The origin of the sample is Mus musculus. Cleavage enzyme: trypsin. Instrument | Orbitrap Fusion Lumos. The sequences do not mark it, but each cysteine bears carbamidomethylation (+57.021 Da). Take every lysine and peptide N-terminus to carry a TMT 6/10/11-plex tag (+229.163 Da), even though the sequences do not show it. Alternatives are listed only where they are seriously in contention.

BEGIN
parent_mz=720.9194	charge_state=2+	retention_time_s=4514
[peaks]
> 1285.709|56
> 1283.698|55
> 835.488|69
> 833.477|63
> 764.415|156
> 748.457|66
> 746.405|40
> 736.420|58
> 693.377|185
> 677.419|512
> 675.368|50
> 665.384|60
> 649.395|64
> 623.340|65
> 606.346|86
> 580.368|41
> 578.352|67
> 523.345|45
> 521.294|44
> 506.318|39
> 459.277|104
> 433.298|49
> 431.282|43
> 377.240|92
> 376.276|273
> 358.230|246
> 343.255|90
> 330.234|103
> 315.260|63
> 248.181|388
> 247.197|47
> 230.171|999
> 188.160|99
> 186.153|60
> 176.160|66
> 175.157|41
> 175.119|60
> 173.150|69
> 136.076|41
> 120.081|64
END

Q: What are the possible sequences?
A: {"QTFSAPGFK": "99%"}

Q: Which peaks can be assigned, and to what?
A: 120.08 is F immonium | 230.17 is tag ion | 330.23 is a1 | 358.23 is b1 | 376.28 is y1 | 431.28 is a2 | 459.28 is b2 | 506.32 is y2-NH3 | 523.35 is y2 | 578.35 is a3 | 580.37 is y3 | 606.35 is b3 | 665.38 is a4 | 675.37 is b4-H2O | 677.42 is y4 | 693.38 is b4 | 736.42 is a5 | 746.41 is b5-H2O | 748.46 is y5 | 764.42 is b5 | 835.49 is y6

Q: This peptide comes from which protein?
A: Autophagy-related protein 16-1 (Atg16l1, Q8C0J2), residues 524 to 532.

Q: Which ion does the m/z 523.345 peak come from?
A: The peak at m/z 523.345 comes from y2, that is, the last 2 residues (FK), charge 1+.

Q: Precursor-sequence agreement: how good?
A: By calculation the m/z is 720.9162, which means an error of +4.4 ppm.

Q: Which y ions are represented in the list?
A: y1, y2, y3, y4, y5 and y6.